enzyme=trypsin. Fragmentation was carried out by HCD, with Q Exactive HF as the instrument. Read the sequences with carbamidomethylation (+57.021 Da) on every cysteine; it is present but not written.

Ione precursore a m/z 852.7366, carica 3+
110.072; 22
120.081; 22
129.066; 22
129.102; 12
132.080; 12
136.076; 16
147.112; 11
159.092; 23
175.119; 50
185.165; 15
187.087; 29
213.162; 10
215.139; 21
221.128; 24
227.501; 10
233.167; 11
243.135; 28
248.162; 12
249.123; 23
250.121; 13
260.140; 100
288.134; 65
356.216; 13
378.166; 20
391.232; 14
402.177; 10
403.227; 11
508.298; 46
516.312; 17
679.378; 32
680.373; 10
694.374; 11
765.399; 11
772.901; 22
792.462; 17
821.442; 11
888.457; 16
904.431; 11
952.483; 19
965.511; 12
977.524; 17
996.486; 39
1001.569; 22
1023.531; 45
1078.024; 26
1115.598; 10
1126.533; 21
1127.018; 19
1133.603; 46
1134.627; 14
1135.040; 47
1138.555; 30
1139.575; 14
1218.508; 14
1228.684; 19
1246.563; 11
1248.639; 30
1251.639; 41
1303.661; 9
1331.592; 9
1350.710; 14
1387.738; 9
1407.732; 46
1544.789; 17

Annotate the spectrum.
260.140 [a2] | 288.134 [b2] | 175.119 [y1] | 1135.040 [y19++] | 1407.732 [y12] | 1023.531 [y8] | 1251.639 [y10] | 996.486 [y17++] | 679.378 [y5] | 1138.555 [y9] | 1078.024 [y18++] | 159.092 [imm. W] | 120.081 [imm. F] | 772.901 [y13++] | 110.072 [imm. H] | 1126.533 [y19-NH3++] | 1544.789 [y13] | 792.462 [y6] | 516.312 [y4] | 136.076 [imm. Y] | 185.165 [int. VL-CO] | 1350.710 [y11] | 403.227 [y3] | 213.162 [int. VL] | 402.177 [b3]

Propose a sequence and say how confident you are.
TWNYGQFDHGVLDACLYILDR (prob. 99%)
Likely interfering peptide: EILVGDVGVTITDPFK [z=2] - 147.112 [y1] | 243.135 [b2] | 356.216 [b3] | 391.232 [y3] | 821.442 [y7] | 977.524 [y9] | 1248.639 [y12]